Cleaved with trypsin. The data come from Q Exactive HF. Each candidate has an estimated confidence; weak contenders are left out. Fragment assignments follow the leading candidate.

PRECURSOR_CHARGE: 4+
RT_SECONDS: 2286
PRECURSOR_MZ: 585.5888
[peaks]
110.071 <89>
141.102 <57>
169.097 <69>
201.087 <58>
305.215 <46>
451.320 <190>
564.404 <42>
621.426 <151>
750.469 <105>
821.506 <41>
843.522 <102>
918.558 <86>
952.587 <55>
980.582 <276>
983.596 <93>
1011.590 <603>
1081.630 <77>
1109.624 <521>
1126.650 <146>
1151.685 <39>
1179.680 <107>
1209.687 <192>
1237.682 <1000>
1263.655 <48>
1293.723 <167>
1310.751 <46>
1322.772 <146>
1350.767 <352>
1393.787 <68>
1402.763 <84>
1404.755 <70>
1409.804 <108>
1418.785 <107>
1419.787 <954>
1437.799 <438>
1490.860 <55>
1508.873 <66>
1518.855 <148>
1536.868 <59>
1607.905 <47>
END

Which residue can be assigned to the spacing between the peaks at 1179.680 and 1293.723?
Between the peaks lies a gap of 114.043, matching asparagine (N), for which the residue mass is 114.043.

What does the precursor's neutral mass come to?
It is 2338.326 Da, since (m/z − 1.00728) × 4 gives that value.

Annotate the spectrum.
  451.320 y1
  564.404 y2
  621.426 y3
  750.469 y4
  821.506 y5
  918.558 y6
  1011.590 b4
  1179.680 b6
  1293.723 b7
  1310.751 y10-H2O
  1404.755 b8-NH3
  983.596 a4
  1151.685 a6
  305.215 tag ion

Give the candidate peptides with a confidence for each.
[TMTpro]-GGC[Carbamidomethyl]K[TMTpro]PANQPAEGLK[TMTpro] (99%)

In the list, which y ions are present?
y1, y2, y3, y4, y5 and y6.

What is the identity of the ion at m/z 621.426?
You are looking at y3 at m/z 621.426, which corresponds to the last 3 residues (GLK), charge 1+.

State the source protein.
GPRIN family member 3 (Gprin3, A0ABK0LZG4), residues 454 to 467.